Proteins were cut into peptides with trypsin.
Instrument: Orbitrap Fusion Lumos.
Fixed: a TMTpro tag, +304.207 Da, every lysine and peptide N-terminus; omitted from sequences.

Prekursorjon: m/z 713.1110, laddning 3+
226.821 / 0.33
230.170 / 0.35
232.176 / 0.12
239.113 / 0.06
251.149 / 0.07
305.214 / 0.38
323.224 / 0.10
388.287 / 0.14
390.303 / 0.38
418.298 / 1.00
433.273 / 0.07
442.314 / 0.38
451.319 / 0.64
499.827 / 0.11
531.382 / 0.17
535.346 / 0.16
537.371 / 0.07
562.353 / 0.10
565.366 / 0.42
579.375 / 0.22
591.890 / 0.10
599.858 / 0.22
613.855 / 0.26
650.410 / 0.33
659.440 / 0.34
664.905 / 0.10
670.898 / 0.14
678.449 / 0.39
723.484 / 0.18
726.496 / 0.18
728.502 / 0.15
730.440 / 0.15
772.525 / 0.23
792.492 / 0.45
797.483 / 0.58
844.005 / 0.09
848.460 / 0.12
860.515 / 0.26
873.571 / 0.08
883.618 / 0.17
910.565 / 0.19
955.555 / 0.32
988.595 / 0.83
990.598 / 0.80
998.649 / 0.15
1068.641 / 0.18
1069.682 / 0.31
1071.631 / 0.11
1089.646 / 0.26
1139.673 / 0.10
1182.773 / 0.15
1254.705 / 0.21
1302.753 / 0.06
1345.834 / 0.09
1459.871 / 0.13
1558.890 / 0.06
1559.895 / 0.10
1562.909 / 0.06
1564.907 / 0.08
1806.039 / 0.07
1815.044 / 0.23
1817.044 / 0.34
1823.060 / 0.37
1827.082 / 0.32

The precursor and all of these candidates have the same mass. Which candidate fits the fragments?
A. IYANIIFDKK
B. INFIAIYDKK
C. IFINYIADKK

Result: C, IFINYIADKK. Matched b and y ions per candidate: 10 for A, 12 for B and 22 for C.

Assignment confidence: 99%
Labelled peaks: 305.214 (intact tag), 390.303 (a_1), 418.298 (b_1), 442.314 (y_2++), 451.319 (y_1), 499.827 (y_3++), 535.346 (y_4++), 537.371 (a_2), 565.366 (b_2), 591.890 (y_5++), 664.905 (y_6-NH3++), 678.449 (b_3), 730.440 (y_7++), 792.492 (b_4), 844.005 (b_9++), 860.515 (y_9++), 883.618 (y_2), 955.555 (b_5), 998.649 (y_3), 1068.641 (b_6), 1069.682 (y_4), 1139.673 (b_7), 1182.773 (y_5), 1254.705 (b_8), 1345.834 (y_6), 1459.871 (y_7)